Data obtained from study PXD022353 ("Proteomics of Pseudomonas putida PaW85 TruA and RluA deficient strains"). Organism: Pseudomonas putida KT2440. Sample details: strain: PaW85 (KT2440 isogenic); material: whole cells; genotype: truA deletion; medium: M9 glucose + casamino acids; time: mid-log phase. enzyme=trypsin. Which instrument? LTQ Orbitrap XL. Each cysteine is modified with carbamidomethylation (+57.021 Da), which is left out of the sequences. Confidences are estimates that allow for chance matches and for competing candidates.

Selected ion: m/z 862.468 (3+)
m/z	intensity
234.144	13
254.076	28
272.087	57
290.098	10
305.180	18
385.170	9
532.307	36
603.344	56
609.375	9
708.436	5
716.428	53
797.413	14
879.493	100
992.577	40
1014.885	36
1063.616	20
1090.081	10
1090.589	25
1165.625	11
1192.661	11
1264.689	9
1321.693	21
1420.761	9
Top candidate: NKPVAVVGGGNTAVEEALYLANIASK
Match confidence: secure
Next best: none
Modifications: none | Elemental formula: C114H189N31O37 | Calculated mass: 2584.3861 Da | Explained intensity: 71% | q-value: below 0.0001 | Protein match: Thioredoxin reductase (trxB, Q88PR2) | Protein positions: 146-171 | Neutral mass: 2584.382 Da
Fragment annotation:
234.144	13	y2
254.076	28	?
272.087	57	?
290.098	10	?
305.180	18	y3
385.170	9	?
532.307	36	y5
603.344	56	y6
609.375	9	b6
708.436	5	b7
716.428	53	y7
797.413	14	b17++
879.493	100	b10
992.577	40	y9
1014.885	36	?
1063.616	20	y10
1090.081	10	?
1090.589	25	?
1165.625	11	b13
1192.661	11	y11
1264.689	9	b14
1321.693	21	y12
1420.761	9	y13